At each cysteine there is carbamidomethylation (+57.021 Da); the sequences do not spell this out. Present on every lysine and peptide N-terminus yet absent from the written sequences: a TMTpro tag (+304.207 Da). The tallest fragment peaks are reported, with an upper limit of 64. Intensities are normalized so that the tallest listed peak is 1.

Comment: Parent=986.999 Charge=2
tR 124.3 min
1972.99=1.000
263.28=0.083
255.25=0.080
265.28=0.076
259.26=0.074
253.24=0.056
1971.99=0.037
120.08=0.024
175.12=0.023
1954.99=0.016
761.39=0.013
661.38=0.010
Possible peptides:
1. LQDSFSTEPNLDFR, probability 0.60
2. none of these, probability 0.40
Fragment annotation: 1972.99 = prec; 120.08 = immonium F; 175.12 = y1; 761.39 = y6; 661.38 = b3

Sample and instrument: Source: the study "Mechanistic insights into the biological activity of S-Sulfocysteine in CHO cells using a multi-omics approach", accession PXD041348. The specimen is from Cricetulus griseus. Conditions of this sample: run type: fraction series; strain: CHO-K1 GS; material: cells; extract: tryptic peptides, high pH reversed-phase fraction; fraction: fraction 2. Digestion enzyme: trypsin. Measured on timsTOF Pro.